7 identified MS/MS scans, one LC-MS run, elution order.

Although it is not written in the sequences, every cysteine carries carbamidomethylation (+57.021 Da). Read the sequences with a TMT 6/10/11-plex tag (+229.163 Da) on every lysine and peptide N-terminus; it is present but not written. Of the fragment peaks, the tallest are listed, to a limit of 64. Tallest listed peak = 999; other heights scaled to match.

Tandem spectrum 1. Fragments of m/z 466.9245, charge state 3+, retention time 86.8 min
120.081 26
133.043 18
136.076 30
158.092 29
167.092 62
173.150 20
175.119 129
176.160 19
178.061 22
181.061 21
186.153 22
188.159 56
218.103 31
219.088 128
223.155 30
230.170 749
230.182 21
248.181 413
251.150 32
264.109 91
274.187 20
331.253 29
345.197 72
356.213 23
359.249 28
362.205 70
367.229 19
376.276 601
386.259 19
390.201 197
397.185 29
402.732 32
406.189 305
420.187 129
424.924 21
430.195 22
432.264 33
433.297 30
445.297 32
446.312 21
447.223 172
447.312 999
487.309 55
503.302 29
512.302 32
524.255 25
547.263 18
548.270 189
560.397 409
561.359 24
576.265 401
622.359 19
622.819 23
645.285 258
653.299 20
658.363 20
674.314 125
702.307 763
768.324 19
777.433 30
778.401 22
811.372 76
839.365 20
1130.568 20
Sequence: CGES[Dehydrated]GHLAK - highly likely, 85%
Modified residues: dehydration on S4; Error: +1.8 ppm; Explained intensity: 72%; Cleavages seen: 8 of 8; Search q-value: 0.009; Protein match: CCHC-type zinc finger nucleic acid binding protein (CNBP, P62633); Protein positions: 57-65; Protein's organism: Homo sapiens; Neutral mass: 1397.752 Da; Residues whose order the peaks leave open: none
Labelled peaks: 447.312 y(2) | 702.307 b(5) | 230.170 intact tag | 376.276 y(1) | 560.397 y(3) | 576.265 b(3) | 645.285 b(4) | 390.201 b(1) | 548.270 a(3) | 447.223 b(2) | 420.187 b(6) 2+ | 674.314 a(5) | 264.109 internal S[Dehydrated]GH | 811.372 a(6) | 362.205 a(1) | 251.150 internal HL | 223.155 internal HL-CO | 359.249 y(1)-NH3 | 839.365 b(6) | 133.043 Imm-C(cam)

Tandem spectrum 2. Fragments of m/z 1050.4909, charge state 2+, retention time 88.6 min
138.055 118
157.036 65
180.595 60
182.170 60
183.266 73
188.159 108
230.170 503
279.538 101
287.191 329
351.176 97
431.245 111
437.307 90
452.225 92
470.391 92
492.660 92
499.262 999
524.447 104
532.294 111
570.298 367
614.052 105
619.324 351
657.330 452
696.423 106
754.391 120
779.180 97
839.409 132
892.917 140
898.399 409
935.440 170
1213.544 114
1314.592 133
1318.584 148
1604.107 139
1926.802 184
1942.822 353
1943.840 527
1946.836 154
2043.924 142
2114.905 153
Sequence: GGSTSYGTGSETESPRNPS - almost certain, 99%
Modified residues: only the fixed ones; Error: +3.2 ppm; Explained intensity: 36%; Cleavages seen: 10 of 18; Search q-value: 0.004; Protein match: Fibrinogen alpha chain (FGA, P02671); Protein positions: 272-290; Protein's organism: Homo sapiens; Neutral mass: 2098.967 Da; Residues whose order the peaks leave open: G2-S3, T8-E11, P15-S19
Labelled peaks: 230.170 intact tag | 657.330 y(6) | 570.298 y(5) | 619.324 b(5) | 287.191 b(1) | 1318.584 y(13) | 1314.592 b(12) | 839.409 b(7) | 1213.544 b(11) | 532.294 b(4) | 431.245 b(3)

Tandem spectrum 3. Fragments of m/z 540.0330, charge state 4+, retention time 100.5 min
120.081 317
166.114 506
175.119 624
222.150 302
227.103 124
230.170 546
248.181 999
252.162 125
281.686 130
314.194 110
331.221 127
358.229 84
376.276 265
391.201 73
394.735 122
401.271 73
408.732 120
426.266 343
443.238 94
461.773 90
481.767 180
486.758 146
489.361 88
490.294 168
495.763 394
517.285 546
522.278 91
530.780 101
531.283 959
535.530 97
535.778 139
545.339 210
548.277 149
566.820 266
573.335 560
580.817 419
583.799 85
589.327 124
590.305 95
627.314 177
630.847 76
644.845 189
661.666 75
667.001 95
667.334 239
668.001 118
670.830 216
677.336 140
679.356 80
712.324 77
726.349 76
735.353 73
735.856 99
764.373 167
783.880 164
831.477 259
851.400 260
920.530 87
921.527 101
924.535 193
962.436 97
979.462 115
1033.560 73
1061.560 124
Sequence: GRFPESSAVQSSSFERR at M+1 - almost certain, 99%
Modified residues: only the fixed ones; Explained intensity: 63%; Cleavages seen: 12 of 16; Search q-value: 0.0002; Protein match: SAFB-like transcription modulator (SLTM, Q9NWH9); Protein positions: 777-793; Protein's organism: Homo sapiens; Neutral mass: 2156.103 Da (M+1 peak); Residues whose order the peaks leave open: G1-R2, S12-E15
Labelled peaks: 531.283 b(8) 2+ | 175.119 y(1) | 573.335 b(3)-NH3 | 230.170 intact tag | 166.114 y(2) 2+ | 580.817 b(9) 2+ | 495.763 b(7) 2+ | 426.266 b(2)-NH3 | 120.081 Imm-F | 222.150 b(2) 2+ | 851.400 y(7)-NH3 | 670.830 y(12) 2+ | 644.845 b(10) 2+ | 627.314 y(11) 2+ | 764.373 y(6)-NH3 | 783.880 y(14) 2+ | 548.277 y(9) 2+ | 486.758 b(7)-H2O 2+ | 677.336 y(5)-NH3 | 535.778 precursor-NH3 4+ iso1 | 331.221 y(2) | 227.103 internal PE | 1061.560 b(8) | 408.732 b(5) 2+ | 979.462 y(8)-NH3 | 314.194 y(2)-NH3 | 735.856 y(13) 2+ iso1 | 535.530 precursor-NH3 4+ | 590.305 y(4)-NH3 | 443.238 y(3)-NH3 | 522.278 b(8)-H2O 2+ | 583.799 y(10) 2+ | 679.356 b(11)-H2O 2+ | 726.349 y(13)-H2O 2+ | 735.353 y(13) 2+ | 391.201 y(6) 2+ | 1033.560 a(8)

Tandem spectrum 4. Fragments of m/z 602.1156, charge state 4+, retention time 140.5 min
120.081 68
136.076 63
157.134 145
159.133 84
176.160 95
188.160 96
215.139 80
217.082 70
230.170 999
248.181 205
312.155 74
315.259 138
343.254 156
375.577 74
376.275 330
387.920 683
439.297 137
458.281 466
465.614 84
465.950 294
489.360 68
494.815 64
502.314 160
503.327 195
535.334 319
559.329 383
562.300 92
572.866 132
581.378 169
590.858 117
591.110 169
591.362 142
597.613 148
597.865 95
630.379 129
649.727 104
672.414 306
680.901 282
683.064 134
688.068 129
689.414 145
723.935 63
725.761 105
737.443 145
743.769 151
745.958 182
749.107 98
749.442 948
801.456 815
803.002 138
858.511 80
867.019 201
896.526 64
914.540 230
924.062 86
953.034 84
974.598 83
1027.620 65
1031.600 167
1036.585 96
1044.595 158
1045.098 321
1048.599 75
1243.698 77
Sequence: IDTIEIITDRQSGKK at M+1 - almost certain, 99%
Modified residues: only the fixed ones; Explained intensity: 63%; Cleavages seen: 11 of 14; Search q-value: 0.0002; Protein match: Heterogeneous nuclear ribonucleoproteins A2/B1 (HNRNPA2B1, P22626); Protein positions: 138-152; Protein's organism: Homo sapiens; Neutral mass: 2404.433 Da (M+1 peak); Residues whose order the peaks leave open: T8-D9, S12-K14
Labelled peaks: 230.170 intact tag | 801.456 b(5) | 387.920 y(6) 3+ | 458.281 b(2) | 559.329 b(3) | 376.275 y(1) | 535.334 y(10) 3+ | 672.414 b(4) | 680.901 y(8)-NH3 2+ | 914.540 b(6) | 867.019 y(11) 2+ | 503.327 y(5) 2+ | 745.958 y(9) 2+ | 581.378 y(6) 2+ | 1031.600 y(14) 2+ | 343.254 b(1) | 597.613 precursor-NH3 4+ | 689.414 y(8) 2+ | 737.443 y(9)-NH3 2+ | 315.259 a(1) | 439.297 y(4) 2+ | 572.866 y(6)-NH3 2+ | 630.379 y(7)-NH3 2+ | 688.068 y(14) 3+ | 649.727 y(13) 3+ | 597.865 precursor-NH3 4+ iso1 | 215.139 internal TI | 858.511 y(11)-NH3 2+ | 1243.698 b(9) | 217.082 internal DT | 1027.620 b(7) | 896.526 b(6)-H2O | 494.815 y(5)-NH3 2+

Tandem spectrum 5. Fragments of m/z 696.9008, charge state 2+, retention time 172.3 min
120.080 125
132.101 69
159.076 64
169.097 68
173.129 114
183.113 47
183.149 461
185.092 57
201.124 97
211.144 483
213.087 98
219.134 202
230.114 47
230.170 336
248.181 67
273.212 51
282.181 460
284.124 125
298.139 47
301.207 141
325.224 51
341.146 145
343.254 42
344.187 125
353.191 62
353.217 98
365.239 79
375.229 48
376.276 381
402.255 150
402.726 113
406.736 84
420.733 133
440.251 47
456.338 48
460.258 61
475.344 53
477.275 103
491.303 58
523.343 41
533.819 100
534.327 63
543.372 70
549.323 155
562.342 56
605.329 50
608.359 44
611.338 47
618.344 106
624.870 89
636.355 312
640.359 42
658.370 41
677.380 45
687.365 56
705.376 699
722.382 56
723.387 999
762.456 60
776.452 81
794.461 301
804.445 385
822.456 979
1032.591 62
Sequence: ATFSSVPLAASI - almost certain, 99%
Modified residues: only the fixed ones; Error: +0.5 ppm; Explained intensity: 69%; Cleavages seen: 9 of 11; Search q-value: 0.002; Protein match: Basement membrane-specific heparan sulfate proteoglycan core protein (HSPG2, P98160); Protein positions: 1495-1506; Protein's organism: Homo sapiens; Neutral mass: 1391.787 Da; Residues whose order the peaks leave open: P7-L8
Labelled peaks: 723.387 b(5) | 822.456 b(6) | 705.376 b(5)-H2O | 211.144 internal PL | 183.149 internal PL-CO | 282.181 internal PLA | 804.445 b(6)-H2O | 230.170 intact tag | 636.355 b(4) | 794.461 a(6) | 219.134 y(2) | 549.323 b(3) | 402.255 b(2) | 301.207 b(1) | 120.080 Imm-F | 618.344 b(4)-H2O | 353.217 internal PLAA | 201.124 y(2)-H2O | 132.101 y(1) | 159.076 internal AS | 1032.591 b(8) | 273.212 a(1) | 440.251 internal PLAAS | 230.114 internal AAS | 608.359 a(4)

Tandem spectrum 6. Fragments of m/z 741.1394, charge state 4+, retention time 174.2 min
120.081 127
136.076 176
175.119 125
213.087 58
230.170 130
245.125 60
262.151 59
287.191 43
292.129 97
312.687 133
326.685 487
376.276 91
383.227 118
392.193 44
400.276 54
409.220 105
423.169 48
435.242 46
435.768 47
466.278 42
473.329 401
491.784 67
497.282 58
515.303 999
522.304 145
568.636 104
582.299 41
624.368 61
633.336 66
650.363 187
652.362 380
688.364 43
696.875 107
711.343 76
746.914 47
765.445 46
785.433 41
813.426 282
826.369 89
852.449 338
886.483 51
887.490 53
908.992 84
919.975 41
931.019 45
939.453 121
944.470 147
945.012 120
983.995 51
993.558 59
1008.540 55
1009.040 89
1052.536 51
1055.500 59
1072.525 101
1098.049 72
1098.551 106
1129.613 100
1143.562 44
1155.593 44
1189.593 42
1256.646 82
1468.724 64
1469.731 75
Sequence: GLDHLLDENRVPDLAQMYQLFSR at M+2 - almost certain, 99%
Modified residues: only the fixed ones; Explained intensity: 76%; Cleavages seen: 18 of 22; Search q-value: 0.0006; Protein match: Cullin-4A (CUL4A, Q13619); Protein positions: 306-328; Protein's organism: Homo sapiens; Neutral mass: 2960.528 Da (M+2 peak); Residues whose order the peaks leave open: L6-D7, E8-R10, P12-D13
Labelled peaks: 515.303 b(3) | 326.685 b(4) 2+ | 652.362 b(4) | 852.449 b(13) 2+ | 813.426 y(6) | 650.363 y(5) | 136.076 Imm-Y | 944.470 y(7) | 522.304 y(4) | 230.170 intact tag | 120.081 Imm-F | 175.119 y(1) | 383.227 b(5) 2+ | 696.875 b(10) 2+ | 1098.551 y(18) 2+ iso1 | 409.220 y(3) | 568.636 b(13) 3+ | 1072.525 y(8) | 292.129 internal YQ | 1009.040 b(16) 2+ iso1 | 908.992 b(14) 2+ | 1256.646 y(10) | 1469.731 y(12) iso1 | 1098.049 y(18) 2+ | 633.336 y(5)-NH3 | 1468.724 y(12) | 624.368 a(4) | 245.125 y(2)-NH3 | 262.151 y(2) | 993.558 b(7) | 1055.500 y(8)-NH3 | 497.282 b(7) 2+ | 213.087 internal PD | 1008.540 b(16) 2+ | 400.276 b(2) | 983.995 y(16) 2+ | 423.169 internal QMY | 765.445 b(5) | 1155.593 b(18) 2+ | 1143.562 y(9) | 392.193 y(3)-NH3 | 688.364 b(10)-NH3 2+ | 287.191 b(1)

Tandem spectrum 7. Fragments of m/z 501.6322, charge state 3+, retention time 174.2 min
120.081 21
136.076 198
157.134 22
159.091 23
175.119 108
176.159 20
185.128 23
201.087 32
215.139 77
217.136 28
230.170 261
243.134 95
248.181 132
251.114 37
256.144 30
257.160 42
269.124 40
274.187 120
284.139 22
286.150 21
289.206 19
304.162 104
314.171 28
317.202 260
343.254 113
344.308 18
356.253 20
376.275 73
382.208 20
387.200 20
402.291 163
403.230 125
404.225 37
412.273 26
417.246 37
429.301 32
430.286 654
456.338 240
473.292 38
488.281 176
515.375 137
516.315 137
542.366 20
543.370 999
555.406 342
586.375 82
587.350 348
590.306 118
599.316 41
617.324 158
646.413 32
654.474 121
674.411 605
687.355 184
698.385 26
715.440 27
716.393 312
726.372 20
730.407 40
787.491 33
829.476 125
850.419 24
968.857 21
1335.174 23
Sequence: SIIMLEALERV - almost certain, 99%
Modified residues: only the fixed ones; Error: +0.5 ppm; Explained intensity: 63%; Cleavages seen: 9 of 10; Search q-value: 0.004; Neutral mass: 1501.875 Da; Residues whose order the peaks leave open: R10-V11
Labelled peaks: 543.370 b(3) | 430.286 b(2) | 674.411 b(4) | 587.350 y(5) | 716.393 y(6) | 230.170 intact tag | 317.202 b(1) | 402.291 a(2) | 515.375 a(3) | 516.315 y(4) | 829.476 y(7) | 403.230 y(3) | 274.187 y(2) | 243.134 internal LE | 215.139 internal LE-CO | 257.160 y(2)-NH3 | 787.491 b(5) | 201.087 internal EA | 646.413 a(4) | 314.171 internal LEA | 412.273 b(2)-H2O | 698.385 y(6)-H2O | 185.128 internal AL | 157.134 internal AL-CO | 286.150 internal ER | 289.206 a(1)

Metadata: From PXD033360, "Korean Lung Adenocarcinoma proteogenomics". Biological source: Homo sapiens. Proteolysis: trypsin. The instrument in this experiment was Q Exactive; ions were fragmented by HCD.